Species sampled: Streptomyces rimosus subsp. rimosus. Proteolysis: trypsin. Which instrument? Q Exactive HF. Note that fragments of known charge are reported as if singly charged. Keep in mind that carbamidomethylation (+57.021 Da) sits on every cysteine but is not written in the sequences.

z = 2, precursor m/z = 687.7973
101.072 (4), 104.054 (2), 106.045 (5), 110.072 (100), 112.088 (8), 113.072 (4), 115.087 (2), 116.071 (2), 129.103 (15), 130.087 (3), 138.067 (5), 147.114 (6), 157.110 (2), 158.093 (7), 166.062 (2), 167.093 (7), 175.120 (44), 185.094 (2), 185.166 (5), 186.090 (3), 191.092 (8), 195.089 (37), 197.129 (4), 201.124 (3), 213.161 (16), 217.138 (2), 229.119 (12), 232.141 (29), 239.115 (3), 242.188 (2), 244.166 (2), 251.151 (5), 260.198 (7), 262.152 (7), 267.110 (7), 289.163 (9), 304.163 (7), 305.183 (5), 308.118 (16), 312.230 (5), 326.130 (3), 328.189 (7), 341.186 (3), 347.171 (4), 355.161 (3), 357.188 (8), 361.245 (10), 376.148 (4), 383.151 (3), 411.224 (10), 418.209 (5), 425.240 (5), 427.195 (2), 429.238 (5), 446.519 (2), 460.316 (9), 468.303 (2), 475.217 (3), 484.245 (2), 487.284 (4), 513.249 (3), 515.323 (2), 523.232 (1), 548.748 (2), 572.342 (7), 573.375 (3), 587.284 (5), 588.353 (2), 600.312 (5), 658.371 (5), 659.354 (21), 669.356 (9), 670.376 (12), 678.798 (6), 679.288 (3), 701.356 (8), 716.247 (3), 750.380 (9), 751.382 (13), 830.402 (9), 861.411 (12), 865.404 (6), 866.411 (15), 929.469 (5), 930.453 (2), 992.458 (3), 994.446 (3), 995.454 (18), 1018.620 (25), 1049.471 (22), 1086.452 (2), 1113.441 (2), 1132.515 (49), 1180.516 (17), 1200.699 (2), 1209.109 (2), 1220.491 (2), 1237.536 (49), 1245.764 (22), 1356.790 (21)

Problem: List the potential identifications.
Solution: HGMGMSDQIENR
Confidence: near certain

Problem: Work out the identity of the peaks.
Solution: 101.072 = imm Q, 104.054 = imm M, 110.072 = imm H, 112.088 = imm R-NH3, 157.110 = y1-H2O, 158.093 = y1-NH3, 167.093 = a2, 175.120 = y1, 195.089 = b2, 289.163 = y2, 308.118 = b3-H2O, 326.130 = b3, 383.151 = b4, 418.209 = y3, 659.354 = y5, 678.798 = parent-H2O²⁺, 679.288 = parent-NH3²⁺, 716.247 = b7, 861.411 = y7, 992.458 = y8, 1049.471 = y9, 1086.452 = b10, 1180.516 = y10, 1237.536 = y11

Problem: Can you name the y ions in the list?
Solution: y1, y2, y3, y5, y7, y8, y9, y10 and y11.